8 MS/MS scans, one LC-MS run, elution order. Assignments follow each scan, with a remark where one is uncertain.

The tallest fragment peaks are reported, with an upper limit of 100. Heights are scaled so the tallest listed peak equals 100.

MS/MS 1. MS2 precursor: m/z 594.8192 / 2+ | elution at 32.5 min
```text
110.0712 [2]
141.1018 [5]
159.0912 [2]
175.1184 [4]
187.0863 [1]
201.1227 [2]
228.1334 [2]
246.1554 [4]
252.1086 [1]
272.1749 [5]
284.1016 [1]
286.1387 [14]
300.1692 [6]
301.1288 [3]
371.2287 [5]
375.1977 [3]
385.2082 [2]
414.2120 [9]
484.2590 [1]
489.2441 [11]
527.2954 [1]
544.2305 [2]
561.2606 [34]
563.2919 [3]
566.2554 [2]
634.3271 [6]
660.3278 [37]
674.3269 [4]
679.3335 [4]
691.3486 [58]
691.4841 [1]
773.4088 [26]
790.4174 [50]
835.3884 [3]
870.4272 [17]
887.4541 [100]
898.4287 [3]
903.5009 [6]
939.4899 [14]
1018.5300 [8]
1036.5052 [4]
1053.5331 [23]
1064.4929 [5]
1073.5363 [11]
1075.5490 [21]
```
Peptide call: LWNLVGEEAR with an M+2 precursor
Confidence: confident, 99%
PTMs: none
Formula: C53H83N15O16
Calculated monoisotopic mass: 1185.6142 Da
Backbone bonds with an ion: 8 of 9
Labelled peaks: 887.4541 (y8); 660.3278 (y6); 561.2606 (y5); 773.4088 (y7); 870.4272 (y8-NH3); 286.1387 (int(VGE)); 1073.5363 (y9); 414.2120 (b3); 300.1692 (b2); 272.1749 (a2); 246.1554 (y2); 175.1184 (y1); 301.1288 (int(WN)); 375.1977 (y3); 544.2305 (y5-NH3); 159.0912 (imm W); 228.1334 (int(NL)); 527.2954 (b4)

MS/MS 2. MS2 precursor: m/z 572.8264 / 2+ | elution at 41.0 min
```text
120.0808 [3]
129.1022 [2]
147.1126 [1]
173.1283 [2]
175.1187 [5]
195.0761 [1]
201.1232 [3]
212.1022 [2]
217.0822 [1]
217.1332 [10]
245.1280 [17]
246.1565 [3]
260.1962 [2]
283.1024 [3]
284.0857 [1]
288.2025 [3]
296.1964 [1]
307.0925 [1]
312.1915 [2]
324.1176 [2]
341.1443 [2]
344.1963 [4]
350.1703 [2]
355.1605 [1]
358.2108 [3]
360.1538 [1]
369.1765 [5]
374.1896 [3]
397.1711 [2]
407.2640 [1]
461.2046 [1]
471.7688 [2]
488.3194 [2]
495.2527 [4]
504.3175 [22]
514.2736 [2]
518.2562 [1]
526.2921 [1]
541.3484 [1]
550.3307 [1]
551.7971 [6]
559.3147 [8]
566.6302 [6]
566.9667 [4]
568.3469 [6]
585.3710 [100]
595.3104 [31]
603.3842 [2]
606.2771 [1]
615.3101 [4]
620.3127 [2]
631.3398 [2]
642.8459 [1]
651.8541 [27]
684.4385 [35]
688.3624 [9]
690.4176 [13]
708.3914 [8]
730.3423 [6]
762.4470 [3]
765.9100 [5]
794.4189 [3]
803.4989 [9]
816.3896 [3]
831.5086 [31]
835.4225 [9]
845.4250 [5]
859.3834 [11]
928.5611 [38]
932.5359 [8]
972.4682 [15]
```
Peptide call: NPEISVPFLK with an M+1 precursor
Confidence: probable, 90%
PTMs: none
Formula: C54H86N12O15
Calculated monoisotopic mass: 1142.6336 Da
Backbone bonds with an ion: 8 of 9
Protein match: Peptidase M1 leukotriene A4 hydrolase/aminopeptidase C-terminal domain-containing protein (PPAR00522_LOCUS21835, A0A7S0VL87)
Labelled peaks: 504.3175 (y4); 690.4176 (y6); 803.4989 (y7); 932.5359 (y8); 120.0808 (imm F); 603.3842 (y5); 341.1443 (b3); 129.1022 (y1-H2O); 324.1176 (b3-NH3); 212.1022 (b2); 260.1962 (y2); 147.1126 (y1); 195.0761 (b2-NH3); 407.2640 (y3)

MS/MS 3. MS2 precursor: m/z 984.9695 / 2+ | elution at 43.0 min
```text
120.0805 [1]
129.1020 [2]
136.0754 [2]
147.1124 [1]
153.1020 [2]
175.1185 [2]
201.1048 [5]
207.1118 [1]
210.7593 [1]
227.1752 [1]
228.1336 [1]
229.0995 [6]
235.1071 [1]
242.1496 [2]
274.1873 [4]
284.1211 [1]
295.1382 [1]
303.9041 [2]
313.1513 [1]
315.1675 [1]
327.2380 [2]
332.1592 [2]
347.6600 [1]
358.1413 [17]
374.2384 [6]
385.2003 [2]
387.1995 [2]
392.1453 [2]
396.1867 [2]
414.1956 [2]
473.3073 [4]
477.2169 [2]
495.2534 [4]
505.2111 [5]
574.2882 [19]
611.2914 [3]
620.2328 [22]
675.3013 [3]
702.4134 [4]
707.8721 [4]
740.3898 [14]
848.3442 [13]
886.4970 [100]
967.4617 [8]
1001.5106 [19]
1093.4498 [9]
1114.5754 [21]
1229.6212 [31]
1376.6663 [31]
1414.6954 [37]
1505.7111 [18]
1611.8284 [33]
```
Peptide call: YAPMEFDIDPSQTVNIK with an M+1 precursor
Confidence: confident, 99%
PTMs: none
Formula: C88H134N20O29S
Calculated monoisotopic mass: 1966.9346 Da
Backbone bonds with an ion: 7 of 16
Protein match: Galactokinase (PPAR00522_LOCUS5636, A0A7S0UU43)
Labelled peaks: 886.4970 (y8); 620.2328 (int(PMEFD)); 358.1413 (int(PME)); 374.2384 (y3); 505.2111 (int(PMEF)); 702.4134 (y6); 473.3073 (y4); 332.1592 (b3); 392.1453 (int(EFD)); 136.0754 (imm Y); 414.1956 (int(PSQT)); 129.1020 (y1-H2O); 147.1124 (y1); 235.1071 (b2); 315.1675 (int(TVN)); 313.1513 (int(PSQ)); 295.1382 (int(PSQ-H2O)); 207.1118 (a2); 120.0805 (imm F)

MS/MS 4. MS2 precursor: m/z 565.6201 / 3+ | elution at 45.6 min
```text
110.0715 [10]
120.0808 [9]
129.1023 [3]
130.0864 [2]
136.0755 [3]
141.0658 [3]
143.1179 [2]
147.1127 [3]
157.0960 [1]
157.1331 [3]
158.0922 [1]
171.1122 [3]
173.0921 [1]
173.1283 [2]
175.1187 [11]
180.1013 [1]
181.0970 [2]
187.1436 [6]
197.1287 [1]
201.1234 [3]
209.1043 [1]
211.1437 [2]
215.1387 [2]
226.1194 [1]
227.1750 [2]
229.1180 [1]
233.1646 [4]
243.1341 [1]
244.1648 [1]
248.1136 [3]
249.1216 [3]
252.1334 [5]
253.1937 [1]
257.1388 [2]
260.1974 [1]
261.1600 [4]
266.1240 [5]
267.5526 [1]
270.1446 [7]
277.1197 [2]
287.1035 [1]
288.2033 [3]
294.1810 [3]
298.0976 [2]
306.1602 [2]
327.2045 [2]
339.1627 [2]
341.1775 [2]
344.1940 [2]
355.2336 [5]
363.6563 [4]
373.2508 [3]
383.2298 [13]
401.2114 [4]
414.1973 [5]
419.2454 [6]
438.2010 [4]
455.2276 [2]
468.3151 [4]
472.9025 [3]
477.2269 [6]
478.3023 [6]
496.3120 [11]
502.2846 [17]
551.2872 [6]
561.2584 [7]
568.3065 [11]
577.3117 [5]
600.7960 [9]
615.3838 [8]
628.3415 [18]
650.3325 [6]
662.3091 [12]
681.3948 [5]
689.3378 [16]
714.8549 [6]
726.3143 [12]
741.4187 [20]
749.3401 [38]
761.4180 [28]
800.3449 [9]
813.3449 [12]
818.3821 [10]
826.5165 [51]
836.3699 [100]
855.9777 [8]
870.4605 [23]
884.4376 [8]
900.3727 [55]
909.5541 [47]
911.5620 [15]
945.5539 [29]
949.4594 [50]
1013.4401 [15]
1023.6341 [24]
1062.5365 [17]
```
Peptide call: ANPTALLLSSC(cam)M(ox)MLR with an M+1 precursor
Confidence: probable, 95%
PTMs: carbamidomethylation on C11 and oxidation on M12
Formula: C70H124N20O22S3
Calculated monoisotopic mass: 1692.8361 Da
Backbone bonds with an ion: 9 of 14
Protein match: Isopropylmalate dehydrogenase-like domain-containing protein (PPAR00522_LOCUS17778, A0A7S0VFD1)
Labelled peaks: 900.3727 (y7); 949.4594 (y8-CH4SO); 749.3401 (y6-CH4SO); 502.2846 (y4-CH4SO); 1013.4401 (y8); 813.3449 (y6); 662.3091 (y5-CH4SO); 726.3143 (y5); 568.3065 (b6); 175.1187 (y1); 419.2454 (y3); 551.2872 (b6-NH3); 681.3948 (b7); 438.2010 (b5-NH3); 363.6563 (y5++); 288.2033 (y2); 455.2276 (b5); 158.0922 (a2)

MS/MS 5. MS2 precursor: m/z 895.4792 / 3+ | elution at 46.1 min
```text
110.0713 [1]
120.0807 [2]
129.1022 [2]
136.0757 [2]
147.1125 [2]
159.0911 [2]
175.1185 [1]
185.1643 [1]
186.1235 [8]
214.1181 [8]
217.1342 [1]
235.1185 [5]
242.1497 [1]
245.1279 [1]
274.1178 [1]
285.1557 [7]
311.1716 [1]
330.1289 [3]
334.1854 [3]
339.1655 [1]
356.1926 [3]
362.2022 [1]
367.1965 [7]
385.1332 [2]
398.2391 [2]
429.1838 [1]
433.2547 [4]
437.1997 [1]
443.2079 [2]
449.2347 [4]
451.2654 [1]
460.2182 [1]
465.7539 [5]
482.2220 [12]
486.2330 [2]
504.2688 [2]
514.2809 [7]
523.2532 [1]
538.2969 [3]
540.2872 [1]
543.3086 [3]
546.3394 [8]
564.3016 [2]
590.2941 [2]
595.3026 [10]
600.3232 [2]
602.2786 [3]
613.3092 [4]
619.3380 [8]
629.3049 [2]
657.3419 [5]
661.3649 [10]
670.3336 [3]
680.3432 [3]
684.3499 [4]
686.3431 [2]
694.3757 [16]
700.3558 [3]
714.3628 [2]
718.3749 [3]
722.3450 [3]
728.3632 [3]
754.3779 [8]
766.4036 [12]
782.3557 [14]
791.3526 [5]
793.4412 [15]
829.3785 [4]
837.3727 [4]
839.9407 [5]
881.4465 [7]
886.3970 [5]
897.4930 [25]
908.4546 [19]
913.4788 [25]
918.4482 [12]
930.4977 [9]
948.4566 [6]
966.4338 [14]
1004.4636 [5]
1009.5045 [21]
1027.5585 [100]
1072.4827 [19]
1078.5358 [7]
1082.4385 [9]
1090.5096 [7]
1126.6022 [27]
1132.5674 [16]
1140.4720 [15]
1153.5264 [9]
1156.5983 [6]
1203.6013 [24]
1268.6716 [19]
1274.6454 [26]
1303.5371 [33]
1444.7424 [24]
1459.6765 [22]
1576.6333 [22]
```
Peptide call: NVAAFSLGAHYATLAAVPHVVIN(deam)GYK
Confidence: probable, 90%
PTMs: deamidation on N23
Formula: C125H190N32O34
Calculated monoisotopic mass: 2683.4122 Da
Backbone bonds with an ion: 12 of 25
Protein match: 60S acidic ribosomal protein P0 (PPAR00522_LOCUS22097, A0A7S0YXH1)
Labelled peaks: 1027.5585 (y9); 913.4788 (y8-NH3); 694.3757 (y6); 793.4412 (y7); 482.2220 (y4); 661.3649 (int(PHVVIN(deam))); 595.3026 (y5); 930.4977 (y8); 546.3394 (int(PHVVI)); 214.1181 (b2); 186.1235 (a2); 514.2809 (y9++); 285.1557 (b3); 367.1965 (y3); 1156.5983 (y22-NH3++); 465.7539 (y8++); 449.2347 (int(YATL)); 433.2547 (int(VPHV)); 356.1926 (b4); 700.3558 (b14-NH3++); 334.1854 (int(VPH)); 686.3431 (b7-NH3); 129.1022 (y1-H2O); 486.2330 (b5-NH3); 590.2941 (b6); 120.0807 (imm F); 147.1125 (y1); 136.0757 (imm Y); 429.1838 (int(GAHY)); 242.1497 (int(VAA)); 339.1655 (b4-NH3); 110.0713 (imm H)

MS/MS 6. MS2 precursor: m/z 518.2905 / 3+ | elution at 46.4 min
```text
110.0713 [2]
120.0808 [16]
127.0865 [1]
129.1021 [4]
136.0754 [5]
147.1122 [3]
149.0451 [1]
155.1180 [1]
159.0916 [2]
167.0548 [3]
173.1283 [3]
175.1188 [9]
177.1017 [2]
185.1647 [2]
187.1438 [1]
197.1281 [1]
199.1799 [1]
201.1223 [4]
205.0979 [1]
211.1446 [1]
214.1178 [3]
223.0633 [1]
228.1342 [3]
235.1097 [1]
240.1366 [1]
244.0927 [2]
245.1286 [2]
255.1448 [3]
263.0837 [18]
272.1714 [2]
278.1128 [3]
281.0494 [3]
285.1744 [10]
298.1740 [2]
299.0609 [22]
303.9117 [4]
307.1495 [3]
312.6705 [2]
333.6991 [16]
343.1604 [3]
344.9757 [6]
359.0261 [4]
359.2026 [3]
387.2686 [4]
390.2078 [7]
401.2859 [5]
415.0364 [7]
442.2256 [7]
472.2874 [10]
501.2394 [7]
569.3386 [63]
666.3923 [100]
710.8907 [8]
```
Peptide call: TVVNLDMIPPLSPR with an M+1 precursor
Confidence: confident, 98%
PTMs: none
Formula: C69H118N18O20S
Calculated monoisotopic mass: 1550.8490 Da
Backbone bonds with an ion: 7 of 13
Protein match: Limiting CO2-inducible protein B/C beta carbonyic anhydrase domain-containing protein (PPAR00522_LOCUS7207, A0A7S0YBD0)
Labelled peaks: 666.3923 (y6); 569.3386 (y5); 333.6991 (y6++); 472.2874 (y4); 285.1744 (y5++); 175.1188 (y1); 442.2256 (int(VNLD)); 201.1223 (b2); 359.2026 (y3); 173.1283 (a2); 214.1178 (int(VN)); 343.1604 (int(NLD)); 228.1342 (y4-NH3++); 255.1448 (y2-NH3); 272.1714 (y2); 298.1740 (int(PLS)); 211.1446 (int(IP))

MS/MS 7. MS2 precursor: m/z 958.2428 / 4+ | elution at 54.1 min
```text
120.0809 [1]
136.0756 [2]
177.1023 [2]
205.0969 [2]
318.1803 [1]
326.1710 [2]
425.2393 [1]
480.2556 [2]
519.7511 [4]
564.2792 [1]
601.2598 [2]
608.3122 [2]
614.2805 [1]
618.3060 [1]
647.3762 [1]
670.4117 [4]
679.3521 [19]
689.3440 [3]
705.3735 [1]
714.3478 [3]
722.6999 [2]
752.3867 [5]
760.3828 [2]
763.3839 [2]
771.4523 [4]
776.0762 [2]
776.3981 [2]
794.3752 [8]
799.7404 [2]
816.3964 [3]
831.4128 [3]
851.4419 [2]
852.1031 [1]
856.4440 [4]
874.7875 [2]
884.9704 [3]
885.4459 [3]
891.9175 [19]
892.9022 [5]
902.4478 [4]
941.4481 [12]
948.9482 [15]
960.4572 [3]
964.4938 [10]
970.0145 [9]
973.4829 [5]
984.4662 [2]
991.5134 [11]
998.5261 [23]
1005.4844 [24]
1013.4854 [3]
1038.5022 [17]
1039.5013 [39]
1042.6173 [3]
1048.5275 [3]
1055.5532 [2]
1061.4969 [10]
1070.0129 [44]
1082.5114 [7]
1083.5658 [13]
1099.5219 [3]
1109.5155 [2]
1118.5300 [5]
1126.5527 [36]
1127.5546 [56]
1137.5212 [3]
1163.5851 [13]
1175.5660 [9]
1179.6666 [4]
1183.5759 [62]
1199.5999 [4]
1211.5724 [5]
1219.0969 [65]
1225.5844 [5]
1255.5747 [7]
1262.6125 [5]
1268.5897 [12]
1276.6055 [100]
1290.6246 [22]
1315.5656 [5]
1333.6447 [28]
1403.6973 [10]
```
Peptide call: KIELYSTEYYITC(cam)GLGGVASC(pam)GLTHTAVTPLDVVK
Confidence: unlikely, 35%
Labelled peaks: 1219.0969 (b22++); 1127.5546 (b9); 998.5261 (y20++); 1290.6246 (b10); 1163.5851 (y23++); 1083.5658 (y22++); 964.4938 (b8); 1403.6973 (b11); 970.0145 (y19++); 856.4440 (y16++); 670.4117 (y6); 771.4523 (y7); 1179.6666 (y11); 1042.6173 (y10); 136.0756 (imm Y); 326.1710 (int(PLD)); 776.0762 (y23+++); 647.3762 (b5); 425.2393 (int(PLDV)); 564.2792 (b9++)

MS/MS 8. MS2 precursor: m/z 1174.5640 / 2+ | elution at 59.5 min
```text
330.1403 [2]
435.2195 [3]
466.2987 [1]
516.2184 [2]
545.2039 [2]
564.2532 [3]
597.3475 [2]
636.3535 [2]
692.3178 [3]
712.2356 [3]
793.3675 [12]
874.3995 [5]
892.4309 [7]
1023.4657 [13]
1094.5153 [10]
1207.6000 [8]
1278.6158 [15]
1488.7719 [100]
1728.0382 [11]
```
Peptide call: SNQWDDIPIALAMVTQESGGSK with an M+1 precursor
Confidence: confident, 99%
PTMs: none
Formula: C100H159N27O36S
Calculated monoisotopic mass: 2346.1162 Da
Backbone bonds with an ion: 12 of 21
Protein match: Uncharacterized protein (PPAR00522_LOCUS19338, A0A7S0VFH5)
Labelled peaks: 1488.7719 (y15); 1278.6158 (y13); 1023.4657 (y10); 793.3675 (y8); 1094.5153 (y11); 1207.6000 (y12); 892.4309 (y9); 564.2532 (y6); 692.3178 (y7); 435.2195 (y5); 516.2184 (b4); 330.1403 (b3); 466.2987 (int(PIALA))

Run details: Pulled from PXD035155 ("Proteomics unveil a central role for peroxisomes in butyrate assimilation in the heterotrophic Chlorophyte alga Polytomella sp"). The sample is from Polytomella sp. SAG 198.80. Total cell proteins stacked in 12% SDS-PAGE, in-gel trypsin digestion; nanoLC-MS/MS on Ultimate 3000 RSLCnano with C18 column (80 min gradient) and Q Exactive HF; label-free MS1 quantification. Conditions of this sample: strain: SAG 198.80; material: cells; medium: HBP medium with butyrate (1 gC/L); time: exponential growth phase. Protein cleavage by trypsin. The peptides were measured on Q Exactive HF.